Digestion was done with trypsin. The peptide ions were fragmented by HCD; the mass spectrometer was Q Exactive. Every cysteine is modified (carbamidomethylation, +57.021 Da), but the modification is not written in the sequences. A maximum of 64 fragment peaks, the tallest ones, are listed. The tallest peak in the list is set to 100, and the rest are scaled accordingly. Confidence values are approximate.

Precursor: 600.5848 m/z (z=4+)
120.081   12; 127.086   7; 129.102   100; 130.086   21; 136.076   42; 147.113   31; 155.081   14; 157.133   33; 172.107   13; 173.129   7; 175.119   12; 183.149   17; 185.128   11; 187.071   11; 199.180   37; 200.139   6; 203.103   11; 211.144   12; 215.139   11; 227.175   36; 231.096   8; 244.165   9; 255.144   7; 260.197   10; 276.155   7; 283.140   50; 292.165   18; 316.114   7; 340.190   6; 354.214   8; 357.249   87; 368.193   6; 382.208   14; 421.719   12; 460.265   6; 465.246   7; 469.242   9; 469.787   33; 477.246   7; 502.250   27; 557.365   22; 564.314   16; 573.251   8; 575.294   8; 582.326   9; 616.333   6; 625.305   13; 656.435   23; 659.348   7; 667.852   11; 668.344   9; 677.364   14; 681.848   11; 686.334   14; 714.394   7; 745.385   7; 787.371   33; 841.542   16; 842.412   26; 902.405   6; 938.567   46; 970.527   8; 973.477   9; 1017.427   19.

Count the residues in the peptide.
Residues: 22.

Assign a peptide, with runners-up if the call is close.
1) YKGQSIKEGEELVPGQVSIPLK | 0.99

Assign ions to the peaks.
- y1-H2O, 129.102
- y1-NH3, 130.086
- imm. Y, 136.076
- y1, 147.113
- y2, 260.197
- int(PGQ), 283.140
- b2, 292.165
- int(EGE), 316.114
- y3, 357.249
- int(VPGQ), 382.208
- int(PGQVS), 469.242
- y9^2, 469.787
- b4, 477.246
- y5, 557.365
- int(PGQVSI), 582.326
- b11^2, 625.305
- y6, 656.435
- b6-H2O, 659.348
- b6, 677.364
- b12^2, 681.848
- y9, 938.567

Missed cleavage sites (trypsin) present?
Missed sites: 2, after K2 and K7.

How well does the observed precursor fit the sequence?
Theory gives m/z 600.5850; the error is then -0.3 ppm.

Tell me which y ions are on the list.
y1, y2, y3, y5, y6 and y9.